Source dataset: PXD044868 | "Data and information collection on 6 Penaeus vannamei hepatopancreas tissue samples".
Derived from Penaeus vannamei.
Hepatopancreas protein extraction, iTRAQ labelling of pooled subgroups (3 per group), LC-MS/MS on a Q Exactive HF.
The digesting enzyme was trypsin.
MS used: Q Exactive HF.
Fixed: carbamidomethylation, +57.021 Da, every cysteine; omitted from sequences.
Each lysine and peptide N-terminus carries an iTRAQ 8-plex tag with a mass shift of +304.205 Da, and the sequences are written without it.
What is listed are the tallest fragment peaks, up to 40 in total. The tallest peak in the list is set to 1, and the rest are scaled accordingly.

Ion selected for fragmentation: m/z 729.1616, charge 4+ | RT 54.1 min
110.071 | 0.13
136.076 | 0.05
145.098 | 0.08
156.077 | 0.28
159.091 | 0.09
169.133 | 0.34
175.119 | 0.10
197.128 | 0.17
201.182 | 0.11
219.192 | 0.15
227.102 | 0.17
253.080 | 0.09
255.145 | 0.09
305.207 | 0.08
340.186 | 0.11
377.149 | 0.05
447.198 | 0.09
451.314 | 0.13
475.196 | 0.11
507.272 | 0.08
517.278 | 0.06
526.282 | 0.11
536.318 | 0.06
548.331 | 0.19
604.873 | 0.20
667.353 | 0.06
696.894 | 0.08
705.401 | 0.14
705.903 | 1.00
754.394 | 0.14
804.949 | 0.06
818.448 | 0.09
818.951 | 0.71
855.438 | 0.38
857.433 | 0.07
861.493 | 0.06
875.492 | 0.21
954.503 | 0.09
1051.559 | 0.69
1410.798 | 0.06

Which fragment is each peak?
y1 +R at 175.119; y4 +TFL at 536.318; y5 +M at 667.353; y6 +S at 754.394; y7 +T at 855.438; y8 +V at 954.503; y9 +P at 1051.559; y9(2+) at 526.282; b2 +SD at 507.272; b5(2+) +KGV at 548.331; b6(2+) +I at 604.873; b8 +SD at 1410.798; b8(2+) at 705.903; b10(2+) +PE at 818.951; b11(2+) +L at 875.492; y9-H2O(2+) at 517.278; b8-H2O(2+) at 696.894; internal PV-CO at 169.133; internal PV at 197.128; internal PE at 227.102; internal PEL at 340.186

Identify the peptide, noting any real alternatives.
SDKGVISDPELLPVTSMTFLR [0.99]